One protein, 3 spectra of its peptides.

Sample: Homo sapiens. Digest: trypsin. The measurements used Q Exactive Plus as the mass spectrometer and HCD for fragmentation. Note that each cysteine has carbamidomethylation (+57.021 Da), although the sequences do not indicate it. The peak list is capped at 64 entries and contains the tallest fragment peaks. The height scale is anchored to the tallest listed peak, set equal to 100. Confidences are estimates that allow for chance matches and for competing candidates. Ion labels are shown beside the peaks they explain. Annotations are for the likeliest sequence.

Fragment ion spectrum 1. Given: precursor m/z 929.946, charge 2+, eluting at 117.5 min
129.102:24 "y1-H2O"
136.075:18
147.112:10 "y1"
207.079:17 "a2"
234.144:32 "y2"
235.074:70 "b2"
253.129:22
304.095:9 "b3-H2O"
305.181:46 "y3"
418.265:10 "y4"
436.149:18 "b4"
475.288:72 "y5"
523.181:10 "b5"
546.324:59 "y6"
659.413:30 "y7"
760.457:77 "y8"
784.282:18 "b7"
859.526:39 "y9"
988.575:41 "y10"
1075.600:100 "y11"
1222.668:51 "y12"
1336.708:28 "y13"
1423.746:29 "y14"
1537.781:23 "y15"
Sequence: M(+15.99)SSNSNFSEVTLAGLASK (very strong)

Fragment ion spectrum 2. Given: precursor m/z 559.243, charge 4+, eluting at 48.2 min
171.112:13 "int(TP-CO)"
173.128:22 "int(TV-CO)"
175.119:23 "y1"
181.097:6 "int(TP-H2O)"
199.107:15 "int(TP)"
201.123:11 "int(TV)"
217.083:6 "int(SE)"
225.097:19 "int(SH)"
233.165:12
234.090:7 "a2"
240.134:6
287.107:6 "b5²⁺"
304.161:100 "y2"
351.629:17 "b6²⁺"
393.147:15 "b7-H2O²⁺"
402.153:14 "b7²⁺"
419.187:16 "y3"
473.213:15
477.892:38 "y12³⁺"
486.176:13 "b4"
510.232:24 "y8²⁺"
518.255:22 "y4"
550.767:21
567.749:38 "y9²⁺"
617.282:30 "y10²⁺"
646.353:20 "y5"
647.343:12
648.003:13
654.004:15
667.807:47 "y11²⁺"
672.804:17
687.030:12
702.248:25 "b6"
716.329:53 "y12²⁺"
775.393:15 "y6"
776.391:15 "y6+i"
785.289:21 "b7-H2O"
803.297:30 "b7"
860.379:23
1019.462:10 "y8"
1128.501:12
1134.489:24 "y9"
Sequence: CTSHSETPTVDDEEKVDER (very strong)

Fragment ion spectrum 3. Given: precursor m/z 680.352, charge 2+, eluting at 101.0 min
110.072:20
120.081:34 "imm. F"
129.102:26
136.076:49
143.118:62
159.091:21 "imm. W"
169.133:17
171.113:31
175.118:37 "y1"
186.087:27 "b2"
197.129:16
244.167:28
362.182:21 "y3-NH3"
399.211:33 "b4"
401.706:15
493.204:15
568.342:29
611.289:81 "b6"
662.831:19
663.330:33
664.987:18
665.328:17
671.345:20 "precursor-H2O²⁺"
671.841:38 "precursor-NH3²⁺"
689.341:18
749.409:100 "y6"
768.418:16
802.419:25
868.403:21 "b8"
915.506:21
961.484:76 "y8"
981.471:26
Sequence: GQGRPDWAIFGR (very strong)

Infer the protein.
Supervillin (SVIL, O95425).